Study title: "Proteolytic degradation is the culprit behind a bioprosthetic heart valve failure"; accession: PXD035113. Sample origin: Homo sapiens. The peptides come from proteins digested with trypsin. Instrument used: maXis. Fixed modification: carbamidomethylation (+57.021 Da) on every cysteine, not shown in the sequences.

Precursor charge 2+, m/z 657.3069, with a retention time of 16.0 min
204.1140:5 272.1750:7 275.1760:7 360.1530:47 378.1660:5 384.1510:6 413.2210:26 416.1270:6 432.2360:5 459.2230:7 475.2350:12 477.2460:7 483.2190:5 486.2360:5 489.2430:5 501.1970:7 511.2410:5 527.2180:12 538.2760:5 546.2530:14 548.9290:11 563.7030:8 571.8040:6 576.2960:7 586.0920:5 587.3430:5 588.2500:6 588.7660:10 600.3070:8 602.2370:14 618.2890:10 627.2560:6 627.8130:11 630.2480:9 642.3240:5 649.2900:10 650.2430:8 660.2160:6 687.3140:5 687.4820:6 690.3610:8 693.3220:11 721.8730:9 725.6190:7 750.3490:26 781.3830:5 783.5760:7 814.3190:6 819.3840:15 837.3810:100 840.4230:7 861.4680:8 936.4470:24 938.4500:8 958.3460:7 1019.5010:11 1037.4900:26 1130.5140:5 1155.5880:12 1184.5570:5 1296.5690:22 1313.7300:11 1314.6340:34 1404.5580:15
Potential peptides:
1) EFTVSGTDCVAK (secure, 99%)
PTMs: only the fixed ones | Elemental formula: C55H88N14O21S | Theoretical neutral mass: 1312.5969 Da | Intensity explained: 36% | Species: Homo sapiens | Precursor neutral mass: 1312.599 Da | Order not fixed by the main ion series: T7-D8, C9-K12
Assignments: {"b3-H2O": 360.1530, "b3": 378.1660, "b4-H2O": 459.2230, "y4": 477.2460, "b5-H2O": 546.2530, "y6": 693.3220, "y7": 750.3490, "y8": 837.3810, "y9": 936.4470, "y10": 1037.4900, "y11": 1184.5570}